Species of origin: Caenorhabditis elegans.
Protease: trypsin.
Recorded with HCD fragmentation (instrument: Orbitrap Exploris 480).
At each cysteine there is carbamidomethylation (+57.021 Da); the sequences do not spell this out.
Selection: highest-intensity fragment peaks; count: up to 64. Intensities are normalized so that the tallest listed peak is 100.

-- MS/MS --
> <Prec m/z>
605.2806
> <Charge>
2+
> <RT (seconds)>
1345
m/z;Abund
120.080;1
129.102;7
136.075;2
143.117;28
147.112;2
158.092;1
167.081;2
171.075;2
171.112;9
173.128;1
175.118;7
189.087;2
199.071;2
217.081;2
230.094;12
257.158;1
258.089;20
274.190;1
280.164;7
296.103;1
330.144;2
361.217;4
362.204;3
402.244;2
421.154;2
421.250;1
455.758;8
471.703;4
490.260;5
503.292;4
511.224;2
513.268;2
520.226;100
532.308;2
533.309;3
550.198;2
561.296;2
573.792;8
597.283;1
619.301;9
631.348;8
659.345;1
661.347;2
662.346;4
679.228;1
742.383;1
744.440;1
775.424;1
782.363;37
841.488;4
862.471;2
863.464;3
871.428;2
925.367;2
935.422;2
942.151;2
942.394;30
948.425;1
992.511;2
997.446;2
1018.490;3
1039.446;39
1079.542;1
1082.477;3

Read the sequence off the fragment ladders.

With m/z 605.2806 and charge 2+, the precursor has a neutral mass of 1208.547 Da.

y series | from C-terminus | start H2O + H+ (19.018):
y1 175.118: +156.100 = R
y2 274.190: +99.072 = V
y3 361.217: +87.027 = S
y4 490.260: +129.043 = E
y5 619.301: +129.041 = E
y6 782.363: +163.062 = Y
y7 942.394: +160.031 = C(+57.02)
y8 1039.446: +97.052 = P
Beyond the last y ion, up to the whole peptide (MH+): 170.11 = perhaps A + V, or G + L/I (order unknown)

From these steps alone: (170.11 Da)PCYEESVR.

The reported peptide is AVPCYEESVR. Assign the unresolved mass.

Gap 170.11 -> AV (170.106)
Peptide mass: 1208.550 Da (calculated).

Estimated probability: 99%
Peaks accounted for: 136.075: imm Y, 143.117: a2, 158.092: y1-NH3, 171.112: b2, 175.118: y1, 189.087: int. ES-CO, 199.071: int. ES-H2O, 217.081: int. ES, 230.094: int. PC-CO, 257.158: y2-NH3, 258.089: int. PC, 274.190: y2, 361.217: y3, 421.154: int. PCY, 471.703: y7²⁺, 490.260: y4, 511.224: y8-H2O²⁺, 520.226: y8²⁺, 550.198: int. PCYE, 619.301: y5, 782.363: y6, 925.367: y7-NH3, 942.394: y7, 1039.446: y8